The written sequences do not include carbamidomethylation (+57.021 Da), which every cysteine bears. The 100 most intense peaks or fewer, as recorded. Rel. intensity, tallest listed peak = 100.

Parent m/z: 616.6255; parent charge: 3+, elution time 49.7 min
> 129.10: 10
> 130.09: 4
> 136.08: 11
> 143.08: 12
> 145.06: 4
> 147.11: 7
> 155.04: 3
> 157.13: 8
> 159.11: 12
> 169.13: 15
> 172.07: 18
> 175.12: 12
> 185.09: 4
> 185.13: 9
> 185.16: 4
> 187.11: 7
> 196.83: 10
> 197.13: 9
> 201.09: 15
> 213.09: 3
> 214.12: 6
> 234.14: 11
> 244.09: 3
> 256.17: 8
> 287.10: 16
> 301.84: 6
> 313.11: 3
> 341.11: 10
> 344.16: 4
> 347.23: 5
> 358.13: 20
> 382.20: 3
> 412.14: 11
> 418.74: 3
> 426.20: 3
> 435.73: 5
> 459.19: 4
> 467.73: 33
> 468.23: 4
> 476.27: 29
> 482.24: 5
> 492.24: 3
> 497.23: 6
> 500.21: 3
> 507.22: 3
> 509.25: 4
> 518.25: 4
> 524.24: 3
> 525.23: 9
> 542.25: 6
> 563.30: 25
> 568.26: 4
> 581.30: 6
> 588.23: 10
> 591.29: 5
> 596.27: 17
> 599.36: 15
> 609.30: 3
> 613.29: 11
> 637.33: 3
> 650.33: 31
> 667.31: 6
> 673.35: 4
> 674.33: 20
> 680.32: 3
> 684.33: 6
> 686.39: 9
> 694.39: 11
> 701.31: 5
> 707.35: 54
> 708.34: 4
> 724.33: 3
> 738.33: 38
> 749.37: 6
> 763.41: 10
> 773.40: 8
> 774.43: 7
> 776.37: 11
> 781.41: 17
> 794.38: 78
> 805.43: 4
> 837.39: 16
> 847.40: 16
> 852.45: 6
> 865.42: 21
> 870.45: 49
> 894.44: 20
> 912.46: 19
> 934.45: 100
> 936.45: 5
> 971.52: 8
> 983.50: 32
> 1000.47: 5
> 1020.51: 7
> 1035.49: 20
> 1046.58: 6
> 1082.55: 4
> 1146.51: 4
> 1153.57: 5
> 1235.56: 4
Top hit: NGDAIAAAETPVM[+15.9949]DELSK 99%
Mods: oxidation on M13
Molecular formula: C76H126N20O31S
Theoretical neutral mass: 1846.8619 Da
Cleavages seen: 15 of 17
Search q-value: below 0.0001
Protein match: 2,3-bisphosphoglycerate-independent phosphoglycerate mutase (SMACR_03693, A0A8S9A4J1)
Protein's organism: Sordaria macrospora
Neutral mass: 1846.855 Da
Residues the ladder does not order: N1-G2, I5-A6
Fragment annotation: y1-H2O 129.10, y1-NH3 130.09, y1 147.11, b2-NH3 155.04, b2 172.07, int AAA 214.12, y2 234.14, int GDA 244.09, int AIA 256.17, b3 287.10, b4-NH3 341.11, int PVM[+15.9949] 344.16, y3 347.23, b4 358.13, y8-CH4SO²⁺ 435.73, int PVM[+15.9949]D 459.19, y8²⁺ 467.73, y8²⁺ iso1 468.23, y4 476.27, y9-H2O²⁺ 509.25, y9²⁺ 518.25, b6-H2O 524.24, b6-NH3 525.23, b6 542.25, int PVM[+15.9949]DE 588.23, y5 591.29, b7-NH3 596.27, b7 613.29, b8-NH3 667.31, y6-CH4SO 674.33, y13-H2O²⁺ 680.32, b8 684.33, int PVM[+15.9949]DEL 701.31, y6 738.33, y7-CH4SO 773.40, y7 837.39, y8-CH4SO 870.45, y8 934.45, y9 1035.49, y11 1235.56

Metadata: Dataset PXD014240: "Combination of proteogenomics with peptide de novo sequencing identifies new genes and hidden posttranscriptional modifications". The sample derives from Sordaria macrospora. Recorded for this sample: strain: R19027 (wild type); genotype: wild type; genome: PRJNA391581; material: mycelium; time: 7 days; medium: BMM liquid medium; method: trypsin digestion, pH 8. Protein cleavage by trypsin.